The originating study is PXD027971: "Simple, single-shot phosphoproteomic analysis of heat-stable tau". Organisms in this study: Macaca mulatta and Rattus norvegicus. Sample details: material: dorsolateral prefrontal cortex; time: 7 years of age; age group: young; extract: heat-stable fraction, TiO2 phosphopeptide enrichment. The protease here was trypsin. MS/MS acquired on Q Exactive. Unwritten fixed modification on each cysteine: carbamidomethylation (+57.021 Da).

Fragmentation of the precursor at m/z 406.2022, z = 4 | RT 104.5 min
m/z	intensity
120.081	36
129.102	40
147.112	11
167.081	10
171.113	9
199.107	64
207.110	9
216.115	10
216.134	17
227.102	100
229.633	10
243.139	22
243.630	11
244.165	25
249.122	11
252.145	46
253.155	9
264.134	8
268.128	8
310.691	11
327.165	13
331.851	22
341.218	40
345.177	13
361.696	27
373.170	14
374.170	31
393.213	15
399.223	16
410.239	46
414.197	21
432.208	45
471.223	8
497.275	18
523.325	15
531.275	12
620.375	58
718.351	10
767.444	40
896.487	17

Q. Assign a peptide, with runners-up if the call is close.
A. SKESVPEFPLS[Phospho]PPK, probability 99%

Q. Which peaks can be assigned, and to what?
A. 120.081 is F immonium, 129.102 is y1-H2O, 147.112 is y1, 171.113 is y3++, 199.107 is b2-NH3, 216.134 is b2, 227.102 is PE internal, 244.165 is y2, 310.691 is y6-H3PO4++, 327.165 is b3-H2O, 341.218 is y3, 345.177 is b3, 374.170 is PEF internal, 410.239 is y4-H3PO4, 414.197 is b4-H2O, 432.208 is b4, 471.223 is PEFP internal, 497.275 is y9-H3PO4++, 523.325 is y5-H3PO4, 531.275 is b5, 620.375 is y6-H3PO4, 718.351 is y6, 767.444 is y7-H3PO4, 896.487 is y8-H3PO4

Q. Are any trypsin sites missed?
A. Number missed: 1, directly after K2.